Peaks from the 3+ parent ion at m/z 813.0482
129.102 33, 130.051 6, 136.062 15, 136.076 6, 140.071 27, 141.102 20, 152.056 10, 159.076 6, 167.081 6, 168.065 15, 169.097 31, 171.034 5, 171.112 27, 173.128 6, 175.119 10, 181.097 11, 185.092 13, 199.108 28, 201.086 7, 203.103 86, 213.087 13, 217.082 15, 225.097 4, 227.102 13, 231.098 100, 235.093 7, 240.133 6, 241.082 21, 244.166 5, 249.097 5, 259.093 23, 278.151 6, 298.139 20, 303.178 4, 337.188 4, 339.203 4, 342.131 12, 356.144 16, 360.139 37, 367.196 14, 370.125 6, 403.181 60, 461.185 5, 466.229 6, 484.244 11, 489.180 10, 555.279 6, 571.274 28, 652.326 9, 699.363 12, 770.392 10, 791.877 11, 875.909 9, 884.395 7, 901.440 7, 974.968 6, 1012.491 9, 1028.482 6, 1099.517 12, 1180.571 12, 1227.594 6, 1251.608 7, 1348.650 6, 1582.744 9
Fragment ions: 235.093 y2, 403.181 y4, 571.274 y6, 699.363 y7, 770.392 y8, 1028.482 y10, 1099.517 y11, 1227.594 y12, 1582.744 y15, 791.877 y15^2, 875.909 y17^2, 974.968 y19^2, 231.098 b2, 360.139 b3, 489.180 b4, 217.082 y2-H2O, 213.087 b2-H2O, 342.131 b3-H2O, 203.103 a2, 461.185 a4, 141.102 PA-CO internal, 169.097 PA internal, 171.112 PT-CO internal, 181.097 PT-H2O internal, 199.108 PT internal, 201.086 AE internal, 227.102 EP internal, 240.133 APA internal, 241.082 EE-H2O internal, 259.093 EE internal, 298.139 APE internal, 356.144 EEP internal, 367.196 PTPA internal, 466.229 PAPAE internal, 652.326 PAPEEK internal
Candidates:
1. TEEEPTPAPEEKAEEAKPAPAES (99%)
PTMs: none | Chemical formula: C103H161N25O43 | Monoisotopic mass: 2436.1180 Da | Backbone bonds with an ion: 13 of 22 | Residues the ladder does not order: T1-E2, P5-T6, P7-A8, P9-E11, P18-A19, P20-A21, E22-S23

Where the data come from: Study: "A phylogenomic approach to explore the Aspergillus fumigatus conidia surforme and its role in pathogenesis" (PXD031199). Sample details: material: conidial surface peptides (trypsin shaving); medium: potato dextrose agar. The peptides come from proteins digested with trypsin. The peptides were measured on Q Exactive HF.